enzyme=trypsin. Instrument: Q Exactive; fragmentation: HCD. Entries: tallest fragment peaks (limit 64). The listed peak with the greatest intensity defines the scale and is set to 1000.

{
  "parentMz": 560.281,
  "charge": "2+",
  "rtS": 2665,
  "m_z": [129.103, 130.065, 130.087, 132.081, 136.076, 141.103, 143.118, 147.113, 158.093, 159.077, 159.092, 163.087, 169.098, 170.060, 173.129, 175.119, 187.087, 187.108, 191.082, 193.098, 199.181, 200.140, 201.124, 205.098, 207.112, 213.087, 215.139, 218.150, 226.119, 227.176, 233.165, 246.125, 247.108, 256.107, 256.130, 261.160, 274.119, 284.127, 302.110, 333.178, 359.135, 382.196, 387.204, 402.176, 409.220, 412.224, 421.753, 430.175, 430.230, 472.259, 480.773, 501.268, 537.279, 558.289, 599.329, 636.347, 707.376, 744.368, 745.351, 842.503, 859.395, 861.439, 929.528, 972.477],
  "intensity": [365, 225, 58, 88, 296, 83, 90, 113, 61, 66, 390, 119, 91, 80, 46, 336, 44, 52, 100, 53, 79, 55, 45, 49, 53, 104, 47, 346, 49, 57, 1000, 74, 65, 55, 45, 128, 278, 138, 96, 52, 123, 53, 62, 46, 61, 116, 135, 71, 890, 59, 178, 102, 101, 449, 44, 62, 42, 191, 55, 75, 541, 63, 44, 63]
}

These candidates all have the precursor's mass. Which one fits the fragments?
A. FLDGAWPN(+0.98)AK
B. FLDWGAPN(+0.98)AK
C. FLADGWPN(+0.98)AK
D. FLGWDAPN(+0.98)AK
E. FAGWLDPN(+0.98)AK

B, that is, FLDWGAPN(+0.98)AK. The matched b and y ions number 8 for A, 10 for B, 7 for C, 8 for D and 5 for E.

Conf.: 99%
Fragment matches: 147.11 is y1, 218.15 is y2, 333.18 is y3, 430.23 is y4, 501.27 is y5, 558.29 is y6, 744.37 is y7, 859.40 is y8, 972.48 is y9, 261.16 is b2, 129.10 is y1-H2O, 130.09 is y1-NH3, 200.14 is y2-H2O, 201.12 is y2-NH3, 233.17 is a2, 141.10 is internal-AP-CO, 169.10 is internal-AP, 213.09 is internal-PN(+0.98), 226.12 is internal-GAP, 284.13 is internal-APN(+0.98), 359.14 is internal-DWG, 430.18 is internal-DWGA, 159.09 is imm. W